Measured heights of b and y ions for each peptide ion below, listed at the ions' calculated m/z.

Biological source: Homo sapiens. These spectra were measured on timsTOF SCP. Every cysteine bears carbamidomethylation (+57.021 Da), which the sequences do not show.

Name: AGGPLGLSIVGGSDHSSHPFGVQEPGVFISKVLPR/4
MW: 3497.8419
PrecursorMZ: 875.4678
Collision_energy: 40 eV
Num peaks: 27
272.172 46 y2
283.140 89 b4
350.229 41 y6++
385.256 64 y3
396.224 9 b5
453.246 67 b6
480.305 56 y8++
484.324 65 y4
529.840 39 y9++
558.350 50 y10++
566.330 40 b7
606.877 100 y11++
612.419 62 y5
653.362 87 b8
671.398 57 y12++
699.451 49 y6
766.446 11 b9
812.535 50 y7
815.403 60 b18++
887.007 52 y16++
922.536 55 b11
935.533 44 y17++
959.604 26 y8
1079.537 10 b23++
1181.616 20 b14
1212.746 21 y11
1289.164 22 y24++

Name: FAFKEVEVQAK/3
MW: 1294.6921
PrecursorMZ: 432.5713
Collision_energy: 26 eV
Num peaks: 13
223.142 44 y4++
346.208 39 y3
445.277 100 y4
465.766 63 y8++
539.301 56 y9++
574.320 58 y5
574.819 32 y10++
575.301 18 b10++
623.319 6 b5
673.388 23 y6
722.387 6 b6
802.430 80 y7
851.430 45 b7

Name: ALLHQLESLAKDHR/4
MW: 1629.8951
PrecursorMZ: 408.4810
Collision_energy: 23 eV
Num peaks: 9
312.178 27 y2
313.672 100 y5++
413.730 62 y7++
427.205 69 y3
435.271 65 b4
555.300 55 y4
626.337 71 y5
739.421 40 y6
826.453 22 y7